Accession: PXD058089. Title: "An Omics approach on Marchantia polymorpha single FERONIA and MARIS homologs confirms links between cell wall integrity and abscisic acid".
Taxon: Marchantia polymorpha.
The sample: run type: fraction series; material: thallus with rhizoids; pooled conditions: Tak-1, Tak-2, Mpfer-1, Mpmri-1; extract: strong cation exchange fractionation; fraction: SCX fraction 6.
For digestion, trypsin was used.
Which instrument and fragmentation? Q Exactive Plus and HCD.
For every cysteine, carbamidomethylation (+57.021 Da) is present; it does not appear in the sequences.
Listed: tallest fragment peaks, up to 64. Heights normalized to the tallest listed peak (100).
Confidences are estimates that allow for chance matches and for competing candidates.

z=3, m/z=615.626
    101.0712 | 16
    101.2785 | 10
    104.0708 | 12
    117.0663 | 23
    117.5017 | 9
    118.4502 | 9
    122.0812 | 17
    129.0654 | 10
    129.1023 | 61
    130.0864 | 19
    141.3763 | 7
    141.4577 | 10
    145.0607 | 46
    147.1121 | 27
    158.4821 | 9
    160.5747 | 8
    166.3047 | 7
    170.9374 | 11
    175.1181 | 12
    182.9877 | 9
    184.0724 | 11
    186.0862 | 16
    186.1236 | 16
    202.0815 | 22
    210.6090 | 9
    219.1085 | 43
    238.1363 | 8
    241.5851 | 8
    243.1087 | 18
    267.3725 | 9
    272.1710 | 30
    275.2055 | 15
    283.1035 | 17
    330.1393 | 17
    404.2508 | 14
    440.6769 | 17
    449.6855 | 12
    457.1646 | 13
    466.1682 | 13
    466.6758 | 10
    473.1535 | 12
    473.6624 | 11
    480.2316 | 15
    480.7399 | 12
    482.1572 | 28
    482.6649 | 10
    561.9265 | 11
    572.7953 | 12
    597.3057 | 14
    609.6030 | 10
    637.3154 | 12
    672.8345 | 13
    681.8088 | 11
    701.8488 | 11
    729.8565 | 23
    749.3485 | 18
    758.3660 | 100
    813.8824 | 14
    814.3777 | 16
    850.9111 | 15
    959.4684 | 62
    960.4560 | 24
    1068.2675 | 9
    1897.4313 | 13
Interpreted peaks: 101.0712 -> Imm-Q, 117.0663 -> a2+, 129.0654 -> int(GA), 129.1023 -> y1-H2O+, 130.0864 -> y1-NH3+, 145.0607 -> b2+, 147.1121 -> y1+, 184.0724 -> b3-H2O+, 186.0862 -> int(GQ), 186.1236 -> int(GK), 202.0815 -> b3+, 243.1087 -> int(GGQ), 275.2055 -> y2+, 330.1393 -> b4+, 404.2508 -> y3+, 480.2316 -> y8++, 572.7953 -> y10++, 637.3154 -> y11++, 672.8345 -> y12++, 729.8565 -> y14++, 758.3660 -> y15++, 813.8824 -> y16-NH3++, 814.3777 -> y16-NH3++ iso1, 850.9111 -> y17++, 959.4684 -> y8+
Candidate: SGGQGGGAEGKPLDDDEKK
ID confidence: very high, 99%
Elemental formula: C74H121N23O32; Calculated monoisotopic mass: 1843.8548 Da; Cleavages seen: 11 of 18; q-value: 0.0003; Neutral mass: 1843.856 Da; Residues the ladder does not order: S1-G2, G10-K11, P12-D16